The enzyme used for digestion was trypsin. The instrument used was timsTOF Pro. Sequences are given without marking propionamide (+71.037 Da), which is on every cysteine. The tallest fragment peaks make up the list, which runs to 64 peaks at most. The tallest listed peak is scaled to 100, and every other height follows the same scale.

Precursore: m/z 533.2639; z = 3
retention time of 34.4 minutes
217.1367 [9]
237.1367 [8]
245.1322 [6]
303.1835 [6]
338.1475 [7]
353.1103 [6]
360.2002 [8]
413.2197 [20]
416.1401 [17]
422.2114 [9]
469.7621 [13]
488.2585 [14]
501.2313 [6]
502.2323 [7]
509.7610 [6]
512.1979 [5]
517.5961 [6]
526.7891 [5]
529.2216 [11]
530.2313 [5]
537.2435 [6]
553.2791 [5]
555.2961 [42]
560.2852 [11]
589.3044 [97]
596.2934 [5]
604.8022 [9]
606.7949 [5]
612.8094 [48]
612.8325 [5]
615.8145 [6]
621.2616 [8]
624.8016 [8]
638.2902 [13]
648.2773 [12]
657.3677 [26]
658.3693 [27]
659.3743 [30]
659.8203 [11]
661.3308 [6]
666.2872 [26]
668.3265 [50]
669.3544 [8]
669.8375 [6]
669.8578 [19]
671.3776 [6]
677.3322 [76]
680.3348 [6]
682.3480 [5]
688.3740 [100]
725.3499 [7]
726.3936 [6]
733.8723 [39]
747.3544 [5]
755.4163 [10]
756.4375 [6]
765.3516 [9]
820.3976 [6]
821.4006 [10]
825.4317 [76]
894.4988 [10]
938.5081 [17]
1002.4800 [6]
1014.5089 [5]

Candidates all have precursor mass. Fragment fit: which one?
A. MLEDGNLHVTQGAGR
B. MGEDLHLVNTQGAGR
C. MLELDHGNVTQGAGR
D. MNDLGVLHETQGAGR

Answer A: MLEDGNLHVTQGAGR. b and y ions matched to peaks: 14 for A, 6 for B, 9 for C and 5 for D.

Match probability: 99%
What each peak is: y7+ = 688.37 | y6+ = 589.30 | y8+ = 825.43 | y13++ = 677.33 | y13-H2O++ = 668.33 | y12++ = 612.81 | y11++ = 555.30 | y14++ = 733.87 | y8++ = 413.22 | internal-EDGN = 416.14 | y9+ = 938.51 | y5+ = 488.26 | y9++ = 469.76 | a2+ = 217.14 | y4+ = 360.20 | internal-HV = 237.14 | b2+ = 245.13 | y10++ = 526.79